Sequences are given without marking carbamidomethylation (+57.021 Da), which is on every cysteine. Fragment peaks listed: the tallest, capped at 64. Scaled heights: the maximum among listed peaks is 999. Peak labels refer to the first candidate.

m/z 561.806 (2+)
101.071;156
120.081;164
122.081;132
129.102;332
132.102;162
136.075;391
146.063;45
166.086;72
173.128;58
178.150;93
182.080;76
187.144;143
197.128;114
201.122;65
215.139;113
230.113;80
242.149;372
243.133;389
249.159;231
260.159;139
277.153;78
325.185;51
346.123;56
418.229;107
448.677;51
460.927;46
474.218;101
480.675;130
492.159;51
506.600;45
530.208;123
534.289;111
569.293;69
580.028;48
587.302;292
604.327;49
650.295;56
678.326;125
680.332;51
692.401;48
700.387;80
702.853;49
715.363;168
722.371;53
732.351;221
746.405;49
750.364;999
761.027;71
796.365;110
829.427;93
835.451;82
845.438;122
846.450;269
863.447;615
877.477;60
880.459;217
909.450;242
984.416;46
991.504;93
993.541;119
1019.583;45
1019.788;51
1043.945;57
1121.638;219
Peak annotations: y1+ +L at 132.102, y2+ +Q at 260.159, y7+ at 846.450, b2+ +YL at 277.153, b4+ +KE at 534.289, b6+ +SE at 750.364, b7+ +I at 863.447, b8+ +Q at 991.504, y2-H2O+ at 242.149, y2-NH3+ at 243.133, y7-NH3+ at 829.427, b6-H2O+ at 732.351, b7-H2O+ at 845.438, a2+ at 249.159, a6+ at 722.371, a7+ at 835.451, internal-ESE at 346.123, internal-KESE at 474.218, imm. Q at 101.071, imm. Y at 136.075
Top hit: YLKESEIQL
How sure: 99%
Modified residues: none
Formula: C51H83N11O17
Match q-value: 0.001
Protein: Spindle and centriole-associated protein 1 (SPICE1, Q8N0Z3)
Measured neutral mass: 1121.597 Da
Residues whose order the peaks leave open: Y1-L2, K3-E4, S5-E6

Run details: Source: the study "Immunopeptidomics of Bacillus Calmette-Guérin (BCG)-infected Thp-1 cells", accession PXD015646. Conditions of this sample: organism: Homo sapiens infected with Mycobacterium bovis BCG; strain: THP-1; material: macrophage-like cells (PMA-differentiated); treatment: infection with BCG-GFP; extract: HLA class I-bound peptides (W6/32 immunoprecipitation); fraction: pooled odd HPLC fractions. The analysis was done without digesting the sample with a protease. Spectra were acquired on Orbitrap Fusion Lumos.